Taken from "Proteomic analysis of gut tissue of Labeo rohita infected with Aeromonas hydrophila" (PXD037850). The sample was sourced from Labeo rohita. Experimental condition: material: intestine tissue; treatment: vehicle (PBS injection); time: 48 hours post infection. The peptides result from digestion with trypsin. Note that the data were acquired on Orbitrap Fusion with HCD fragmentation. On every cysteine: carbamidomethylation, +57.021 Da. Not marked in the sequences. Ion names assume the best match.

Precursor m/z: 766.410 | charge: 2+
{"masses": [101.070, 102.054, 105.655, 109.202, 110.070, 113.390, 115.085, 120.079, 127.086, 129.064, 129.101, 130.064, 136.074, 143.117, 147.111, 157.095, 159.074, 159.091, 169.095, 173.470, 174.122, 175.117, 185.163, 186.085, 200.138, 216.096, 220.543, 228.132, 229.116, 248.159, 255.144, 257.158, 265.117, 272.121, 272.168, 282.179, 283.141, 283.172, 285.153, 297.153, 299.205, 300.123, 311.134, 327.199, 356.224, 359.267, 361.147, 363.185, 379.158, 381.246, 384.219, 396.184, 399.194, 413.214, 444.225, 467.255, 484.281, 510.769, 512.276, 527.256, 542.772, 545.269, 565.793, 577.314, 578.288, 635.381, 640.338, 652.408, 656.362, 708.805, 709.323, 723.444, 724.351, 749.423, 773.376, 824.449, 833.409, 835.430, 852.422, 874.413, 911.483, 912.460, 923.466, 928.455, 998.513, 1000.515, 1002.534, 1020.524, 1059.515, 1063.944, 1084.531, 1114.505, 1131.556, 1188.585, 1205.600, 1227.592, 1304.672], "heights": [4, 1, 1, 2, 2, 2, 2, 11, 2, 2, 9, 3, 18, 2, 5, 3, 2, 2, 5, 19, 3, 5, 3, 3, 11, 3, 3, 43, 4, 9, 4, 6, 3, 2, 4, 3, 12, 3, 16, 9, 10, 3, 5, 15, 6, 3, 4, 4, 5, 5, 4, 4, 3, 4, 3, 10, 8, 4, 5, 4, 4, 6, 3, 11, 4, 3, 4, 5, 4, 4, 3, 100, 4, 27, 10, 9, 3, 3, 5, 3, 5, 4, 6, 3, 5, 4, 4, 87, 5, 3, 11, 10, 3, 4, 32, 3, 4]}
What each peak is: y1 at 147.111; y2 at 248.159; y3 at 363.185; y5 at 577.314; y8 at 923.466; y9 at 1020.524; y9 2+ at 510.769; y11 at 1205.600; y12 at 1304.672; b3 at 228.132; b4 at 327.199; b5 at 384.219; b6 at 512.276; y1-H2O at 129.101; y10-NH3 at 1131.556; y10-H2O 2+ at 565.793; y11-NH3 at 1188.585; a3 at 200.138; a4 at 299.205; a5 at 356.224; a6 at 484.281; internal VGQ at 285.153; internal QPA at 297.153; internal PAQFT at 545.269; imm. Q at 101.070; imm. F at 120.079
Ranked matches: {"GGIVGQPAQFTIDTK": 0.99}
Monoisotopic mass: 1530.8042 Da
Share of listed intensity explained: 43%
Cleavages seen: 9 of 14
Measured neutral mass: 1530.805 Da